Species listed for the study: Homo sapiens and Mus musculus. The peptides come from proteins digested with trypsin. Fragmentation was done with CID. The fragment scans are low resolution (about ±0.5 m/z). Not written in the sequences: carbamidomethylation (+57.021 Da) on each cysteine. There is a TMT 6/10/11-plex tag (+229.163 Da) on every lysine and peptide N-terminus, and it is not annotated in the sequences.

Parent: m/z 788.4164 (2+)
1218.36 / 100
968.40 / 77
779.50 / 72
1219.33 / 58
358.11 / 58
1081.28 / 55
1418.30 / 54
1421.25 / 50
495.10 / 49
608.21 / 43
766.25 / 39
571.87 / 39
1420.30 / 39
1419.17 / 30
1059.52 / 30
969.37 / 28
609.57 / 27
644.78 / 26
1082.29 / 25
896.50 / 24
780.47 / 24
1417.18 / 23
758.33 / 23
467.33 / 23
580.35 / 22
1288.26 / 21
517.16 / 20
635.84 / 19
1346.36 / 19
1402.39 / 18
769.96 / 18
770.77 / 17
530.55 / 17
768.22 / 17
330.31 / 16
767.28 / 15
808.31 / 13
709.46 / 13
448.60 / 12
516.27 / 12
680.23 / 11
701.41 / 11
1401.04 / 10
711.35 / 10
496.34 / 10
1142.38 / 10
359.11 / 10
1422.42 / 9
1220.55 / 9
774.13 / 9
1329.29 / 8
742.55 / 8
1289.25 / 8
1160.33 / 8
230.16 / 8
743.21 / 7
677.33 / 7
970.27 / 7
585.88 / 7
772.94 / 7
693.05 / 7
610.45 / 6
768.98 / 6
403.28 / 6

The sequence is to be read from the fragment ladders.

Neutral precursor mass: 1574.818 Da, from m/z 788.4164 at charge 2+.

Series: y; read from: C-terminus; start: water plus a proton (19.018):
y? 517.16: +498.14 = a stretch of undetermined residues
y? 680.23: +163.07 = Y
y? 808.31: +128.08 = Q
y? 968.40: +160.09 = C(+57.02)
y? 1081.28: +112.88 = L/I
y? 1218.36: +137.08 = H
The last y ion falls 357.47 short of MH+, which corresponds to Q with the terminal +229.16

The b ladder begins at 1.007 (a proton) and is read from the N-terminus:
b1 358.11: +357.10 = Q with the terminal +229.16
b2 495.10: +136.99 = H
b3 608.21: +113.11 = L/I
b4 768.22: +160.01 = C(+57.02)
b5 896.50: +128.28 = Q
b6 1059.52: +163.02 = Y
b7 1160.33: +100.81 = T
b8 1288.26: +127.93 = Q
Between the last b ion and the whole peptide (MH+ - H2O): 269.55 = perhaps L/I + R (order unknown)

So far the sequence reads QHLCQYTQ{269.55}, with masses in place of the unread parts. L stands for leucine or isoleucine, which have the same mass.

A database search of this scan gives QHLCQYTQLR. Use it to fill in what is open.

LR weighs 269.185, for the gap of 269.55.
The whole peptide comes to 1574.819 Da, against 1574.818 measured.

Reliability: very high, 99%
Annotated peaks: 330.31 (a1) | 358.11 (b1) | 359.11 (b1 isotope) | 448.60 (b5++) | 467.33 (a2) | 495.10 (b2) | 517.16 (y4) | 580.35 (a3) | 608.21 (b3) | 644.78 (b8++) | 680.23 (y5) | 701.41 (b9++) | 768.22 (b4) | 779.50 (parent-H2O++) | 808.31 (y6) | 896.50 (b5) | 968.40 (y7) | 969.37 (y7 isotope) | 1059.52 (b6) | 1081.28 (y8) | 1082.29 (y8 isotope) | 1142.38 (b7-H2O) | 1160.33 (b7) | 1218.36 (y9) | 1219.33 (y9 isotope) | 1288.26 (b8) | 1289.25 (b8 isotope)